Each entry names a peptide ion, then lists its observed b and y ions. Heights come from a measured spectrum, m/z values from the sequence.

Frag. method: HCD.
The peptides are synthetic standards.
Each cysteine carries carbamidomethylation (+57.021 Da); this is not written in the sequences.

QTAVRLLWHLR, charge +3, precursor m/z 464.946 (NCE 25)
m/z = 175.12, h = 15, ion = y1; m/z = 213.13, h = 15, ion = y3^2; m/z = 230.11, h = 8, ion = b2; m/z = 288.20, h = 15, ion = y2;
m/z = 306.17, h = 14, ion = y4^2; m/z = 335.21, h = 3, ion = b6^2; m/z = 391.75, h = 3, ion = b7^2; m/z = 425.26, h = 41, ion = y3;
m/z = 497.31, h = 14, ion = y7^2; m/z = 546.84, h = 19, ion = y8^2; m/z = 582.36, h = 100, ion = y9^2; m/z = 611.34, h = 56, ion = y4;
m/z = 632.89, h = 52, ion = y10^2; m/z = 669.40, h = 2, ion = b6; m/z = 782.49, h = 4, ion = b7; m/z = 837.51, h = 2, ion = y6

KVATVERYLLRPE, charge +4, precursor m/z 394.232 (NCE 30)
m/z = 148.06, h = 3, ion = y1; m/z = 228.17, h = 4, ion = b2; m/z = 245.11, h = 12, ion = y2; m/z = 299.21, h = 7, ion = b3;
m/z = 392.74, h = 6, ion = b7^2; m/z = 400.26, h = 14, ion = b4; m/z = 401.21, h = 14, ion = y3; m/z = 473.78, h = 20, ion = y7^2;
m/z = 474.27, h = 18, ion = b8^2; m/z = 514.30, h = 24, ion = y4; m/z = 530.81, h = 3, ion = b9^2; m/z = 538.30, h = 100, ion = y8^2;
m/z = 587.35, h = 2, ion = b10^2; m/z = 587.83, h = 29, ion = y9^2; m/z = 627.38, h = 4, ion = y5; m/z = 638.36, h = 5, ion = y10^2;
m/z = 790.45, h = 6, ion = y6

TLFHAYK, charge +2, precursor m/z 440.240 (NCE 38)
m/z = 147.11, h = 100, ion = y1; m/z = 215.14, h = 54, ion = b2; m/z = 259.64, h = 42, ion = y4^2; m/z = 310.18, h = 53, ion = y2;
m/z = 333.17, h = 10, ion = y5^2; m/z = 381.21, h = 98, ion = y3; m/z = 499.27, h = 13, ion = b4; m/z = 518.27, h = 65, ion = y4;
m/z = 665.34, h = 75, ion = y5; m/z = 778.42, h = 9, ion = y6

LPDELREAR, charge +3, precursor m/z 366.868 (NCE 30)
m/z = 175.12, h = 3, ion = y1; m/z = 211.14, h = 1, ion = b2; m/z = 246.16, h = 9, ion = y2; m/z = 266.15, h = 1, ion = y4^2;
m/z = 322.70, h = 9, ion = y5^2; m/z = 375.20, h = 1, ion = y3; m/z = 387.22, h = 18, ion = y6^2; m/z = 444.73, h = 27, ion = y7^2;
m/z = 455.21, h = 1, ion = b4; m/z = 493.26, h = 100, ion = y8^2

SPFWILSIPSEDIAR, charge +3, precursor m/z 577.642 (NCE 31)
m/z = 175.12, h = 61, ion = y1; m/z = 185.09, h = 15, ion = b2; m/z = 332.16, h = 19, ion = b3; m/z = 359.24, h = 12, ion = y3;
m/z = 518.24, h = 22, ion = b4; m/z = 631.32, h = 31, ion = b5; m/z = 690.34, h = 14, ion = y6; m/z = 744.41, h = 22, ion = b6;
m/z = 787.39, h = 100, ion = y7; m/z = 831.44, h = 13, ion = b7

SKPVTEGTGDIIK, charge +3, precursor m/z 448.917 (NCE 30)
m/z = 147.11, h = 51, ion = y1; m/z = 216.13, h = 42, ion = b2; m/z = 257.16, h = 2, ion = b5^2; m/z = 260.20, h = 39, ion = y2;
m/z = 323.69, h = 11, ion = y6^2; m/z = 373.28, h = 22, ion = y3; m/z = 412.26, h = 17, ion = b4; m/z = 488.31, h = 18, ion = y4;
m/z = 513.30, h = 13, ion = b5; m/z = 545.33, h = 71, ion = y5; m/z = 599.82, h = 3, ion = b12^2; m/z = 646.38, h = 31, ion = y6;
m/z = 703.40, h = 100, ion = y7; m/z = 832.44, h = 24, ion = y8; m/z = 933.49, h = 10, ion = y9; m/z = 1032.56, h = 2, ion = y10

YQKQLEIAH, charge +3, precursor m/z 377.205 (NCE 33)
m/z = 156.08, h = 100, ion = y1; m/z = 227.11, h = 39, ion = y2; m/z = 292.13, h = 6, ion = b2; m/z = 340.20, h = 13, ion = y3;
m/z = 419.74, h = 3, ion = y7^2; m/z = 420.22, h = 1, ion = b3; m/z = 469.24, h = 9, ion = y4; m/z = 548.28, h = 7, ion = b4;
m/z = 582.32, h = 9, ion = y5; m/z = 710.38, h = 3, ion = y6